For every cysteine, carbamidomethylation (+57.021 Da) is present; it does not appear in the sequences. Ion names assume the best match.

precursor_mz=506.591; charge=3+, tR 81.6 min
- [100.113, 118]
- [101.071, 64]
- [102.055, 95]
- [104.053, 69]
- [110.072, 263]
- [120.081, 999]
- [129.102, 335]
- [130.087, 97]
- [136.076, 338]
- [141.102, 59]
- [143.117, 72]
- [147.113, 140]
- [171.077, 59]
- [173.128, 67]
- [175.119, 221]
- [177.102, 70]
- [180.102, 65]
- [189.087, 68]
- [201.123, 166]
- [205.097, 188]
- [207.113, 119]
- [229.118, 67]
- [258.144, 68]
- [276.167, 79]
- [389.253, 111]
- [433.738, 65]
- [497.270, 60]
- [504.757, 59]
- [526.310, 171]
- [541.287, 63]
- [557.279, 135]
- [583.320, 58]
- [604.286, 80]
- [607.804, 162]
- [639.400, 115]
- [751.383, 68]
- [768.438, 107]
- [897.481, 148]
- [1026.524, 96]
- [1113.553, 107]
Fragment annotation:
| m/z | ion |
|---|---|
| 175.119 | y_1 +R |
| 276.167 | y_2 +T |
| 389.253 | y_3 +L |
| 526.310 | y_4 +H |
| 639.400 | y_5 +L |
| 768.438 | y_6 +E |
| 897.481 | y_7 +E |
| 1026.524 | y_8 +E |
| 1113.553 | y_9 +S |
| 557.279 | y_9++ |
| 607.804 | y_10++ +T |
| 205.097 | b_2 +FG |
| 504.757 | y_8-H2O++ |
| 177.102 | a_2 |
| 171.077 | int TS-H2O |
| 173.128 | int VT-CO |
| 189.087 | int TS |
| 201.123 | int VT |
| 258.144 | int GVT |
| 102.055 | imm E |
| 110.072 | imm H |
| 120.081 | imm F |
Match: FGVTSEEELHLTR, probability 0.99
PTMs: none
Formula: C66H104N18O23
Theoretical neutral mass: 1516.7522 Da
Cleavages seen: 11 of 12
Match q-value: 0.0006
From protein: Ryanodine receptor 1 (Ryr1, E9PZQ0)
Protein positions: 2665-2677
Organism: Mus musculus
Measured neutral mass: 1516.751 Da
Cleavage: one end was not made by the enzyme
Residues whose order the peaks leave open: F1-G2

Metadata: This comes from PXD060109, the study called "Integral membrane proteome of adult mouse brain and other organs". Sample: Mus musculus. Recorded for this sample: genotype: wild type; material: skeletal muscle; extract: integral membrane fraction (carbonate-extracted); time: adult. Proteins were digested with trypsin.